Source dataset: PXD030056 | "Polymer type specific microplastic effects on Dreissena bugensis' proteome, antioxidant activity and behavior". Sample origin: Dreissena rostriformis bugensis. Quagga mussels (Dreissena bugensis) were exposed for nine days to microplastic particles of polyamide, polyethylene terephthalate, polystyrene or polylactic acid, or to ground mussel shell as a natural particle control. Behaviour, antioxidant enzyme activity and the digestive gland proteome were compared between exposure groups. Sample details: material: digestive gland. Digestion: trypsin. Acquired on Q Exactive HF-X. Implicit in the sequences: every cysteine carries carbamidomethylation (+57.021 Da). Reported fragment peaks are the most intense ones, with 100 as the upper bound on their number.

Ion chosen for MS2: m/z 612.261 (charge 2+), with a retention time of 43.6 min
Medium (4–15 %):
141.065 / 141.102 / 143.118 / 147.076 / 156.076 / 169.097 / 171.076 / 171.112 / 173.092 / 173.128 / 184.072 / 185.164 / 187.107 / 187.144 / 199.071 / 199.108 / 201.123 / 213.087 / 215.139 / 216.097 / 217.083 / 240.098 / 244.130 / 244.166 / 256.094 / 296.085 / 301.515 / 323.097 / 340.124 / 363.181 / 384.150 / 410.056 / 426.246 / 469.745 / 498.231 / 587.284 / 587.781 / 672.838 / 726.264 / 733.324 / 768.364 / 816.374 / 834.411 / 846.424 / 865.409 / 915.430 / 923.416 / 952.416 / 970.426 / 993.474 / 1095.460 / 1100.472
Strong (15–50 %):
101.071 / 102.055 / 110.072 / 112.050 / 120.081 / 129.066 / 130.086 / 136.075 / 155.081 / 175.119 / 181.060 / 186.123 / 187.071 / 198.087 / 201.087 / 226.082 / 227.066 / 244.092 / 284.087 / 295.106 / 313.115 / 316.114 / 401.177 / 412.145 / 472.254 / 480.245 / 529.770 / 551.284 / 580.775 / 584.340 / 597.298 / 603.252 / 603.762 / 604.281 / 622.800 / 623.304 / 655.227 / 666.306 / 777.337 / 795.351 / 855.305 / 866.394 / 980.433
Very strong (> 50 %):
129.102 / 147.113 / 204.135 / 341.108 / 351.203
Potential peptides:
  QDGGAEDAEFGK (confidence 99%)
Calculated monoisotopic mass: 1222.5102 Da
Cleavages seen: 11 of 11
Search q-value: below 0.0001
Precursor neutral mass: 1222.507 Da
Marked peaks: 129.102 y1-H2O, 204.135 y2, 351.203 y3, 341.108 b4-NH3, 147.113 y1, 666.306 y6, 603.252 prec-H2O²⁺, 795.351 y7, 101.071 a1, 551.284 y5, 227.066 b2-NH3, 980.433 y10, 102.055 imm. E, 130.086 y1-NH3, 120.081 imm. F, 855.305 b9-H2O, 412.145 b5-NH3, 655.227 b7-H2O, 284.087 b3-NH3, 777.337 y7-H2O, 226.082 b2-H2O, 866.394 y8, 480.245 y4, 244.092 b2, 186.123 y2-H2O, 201.087 internal-AE, 316.114 internal-AED, 187.071 internal-DA, 129.066 internal-GA, 216.097 a2, 1095.460 y11, 923.416 y9, 726.264 b8-H2O, 173.092 internal-AE-CO, 187.107 y2-NH3, 340.124 b4-H2O